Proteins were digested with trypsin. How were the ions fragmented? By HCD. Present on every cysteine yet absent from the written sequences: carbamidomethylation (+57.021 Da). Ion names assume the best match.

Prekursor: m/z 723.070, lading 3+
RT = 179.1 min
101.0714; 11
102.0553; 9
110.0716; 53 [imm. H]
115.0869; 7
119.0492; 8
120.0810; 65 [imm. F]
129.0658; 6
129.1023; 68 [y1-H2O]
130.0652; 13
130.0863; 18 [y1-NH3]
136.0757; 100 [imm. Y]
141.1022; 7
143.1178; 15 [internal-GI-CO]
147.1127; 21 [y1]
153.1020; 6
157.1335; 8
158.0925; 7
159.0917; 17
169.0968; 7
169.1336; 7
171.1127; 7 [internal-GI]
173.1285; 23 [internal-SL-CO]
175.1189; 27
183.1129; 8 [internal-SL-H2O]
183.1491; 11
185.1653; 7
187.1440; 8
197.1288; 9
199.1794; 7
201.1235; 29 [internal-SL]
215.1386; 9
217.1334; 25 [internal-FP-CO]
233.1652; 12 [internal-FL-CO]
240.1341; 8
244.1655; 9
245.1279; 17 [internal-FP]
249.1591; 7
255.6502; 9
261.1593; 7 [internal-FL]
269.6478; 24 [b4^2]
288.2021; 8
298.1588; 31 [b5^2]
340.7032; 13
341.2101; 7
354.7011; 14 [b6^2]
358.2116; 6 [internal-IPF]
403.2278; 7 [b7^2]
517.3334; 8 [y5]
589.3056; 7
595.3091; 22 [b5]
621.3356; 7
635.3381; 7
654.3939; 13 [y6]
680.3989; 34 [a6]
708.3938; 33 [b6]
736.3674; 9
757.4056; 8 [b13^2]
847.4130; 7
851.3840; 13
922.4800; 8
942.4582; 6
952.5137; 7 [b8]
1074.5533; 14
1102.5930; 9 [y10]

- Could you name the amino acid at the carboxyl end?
  K, that is, lysine.

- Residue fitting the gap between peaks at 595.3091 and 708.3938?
  The difference is 113.0847, which corresponds to leucine or isoleucine (L/I), residue mass 113.0841.

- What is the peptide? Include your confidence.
  RFPHGIPFLADYVHSLGLK (confidence 0.90)

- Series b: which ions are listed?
  b4, b5, b6, b7, b8 and b13.

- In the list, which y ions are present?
  y1, y5, y6 and y10.

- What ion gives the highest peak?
  The peak at m/z 136.0757 belongs to imm. Y, i.e. the immonium ion of tyrosine.

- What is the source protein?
  Alpha-N-acetylgalactosaminidase (NAGA, P17050), residues 97 to 115.